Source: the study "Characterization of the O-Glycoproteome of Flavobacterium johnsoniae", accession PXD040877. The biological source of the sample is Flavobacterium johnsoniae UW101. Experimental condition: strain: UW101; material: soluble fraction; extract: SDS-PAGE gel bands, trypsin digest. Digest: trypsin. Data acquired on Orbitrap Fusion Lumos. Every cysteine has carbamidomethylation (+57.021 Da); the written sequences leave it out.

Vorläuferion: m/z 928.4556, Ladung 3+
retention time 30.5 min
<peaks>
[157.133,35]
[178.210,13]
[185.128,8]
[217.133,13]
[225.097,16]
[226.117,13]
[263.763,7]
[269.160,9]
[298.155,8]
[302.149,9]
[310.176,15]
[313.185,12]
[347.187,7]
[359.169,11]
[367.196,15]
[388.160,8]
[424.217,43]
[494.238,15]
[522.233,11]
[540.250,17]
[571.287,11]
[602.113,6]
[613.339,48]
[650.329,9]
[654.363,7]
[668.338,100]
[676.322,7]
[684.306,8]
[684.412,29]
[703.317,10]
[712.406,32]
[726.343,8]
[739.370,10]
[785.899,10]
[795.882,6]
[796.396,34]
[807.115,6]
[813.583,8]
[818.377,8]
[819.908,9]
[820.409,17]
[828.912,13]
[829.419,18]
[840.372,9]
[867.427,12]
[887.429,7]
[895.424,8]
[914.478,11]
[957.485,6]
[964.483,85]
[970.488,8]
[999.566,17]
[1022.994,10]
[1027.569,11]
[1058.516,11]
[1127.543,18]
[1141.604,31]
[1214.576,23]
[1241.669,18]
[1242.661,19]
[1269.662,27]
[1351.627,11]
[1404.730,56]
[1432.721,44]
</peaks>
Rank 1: AIQSGRVW[+15.9949]INQYHSYPAGAPFGGYK 90%
Modified residues: oxidation on W8 | Chemical formula: C129H183N35O35 | Calculated mass: 2782.3616 Da | Share of listed intensity explained: 81% | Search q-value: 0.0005 | Source protein: Aldehyde dehydrogenase (Fjoh_2967, A5FFM7) | Protein's organism: Flavobacterium johnsoniae | Observed mass: 2782.345 Da
Assigned peaks:
157.133 a2
185.128 b2
225.097 internal-HS
226.117 internal-PAG
302.149 internal-VW[+15.9949]
310.176 y2
313.185 b3
359.169 internal-PFGG
367.196 y3
388.160 internal-YHS
424.217 y4
522.233 internal-PFGGY
571.287 y5
613.339 b6
668.338 y6
676.322 y13²⁺
684.412 a7
712.406 b7
739.370 y7
796.396 y8
819.908 b14-H2O²⁺
820.409 b14-H2O²⁺ iso1
828.912 b14²⁺
829.419 b14²⁺ iso1
867.427 y9
914.478 b8
964.483 y10
999.566 a9
1022.994 b18²⁺
1027.569 b9
1058.516 b19²⁺
1127.543 y11
1141.604 b10
1214.576 y12
1241.669 a11
1242.661 a11 iso1
1269.662 b11
1351.627 y13
1404.730 a12
1432.721 b12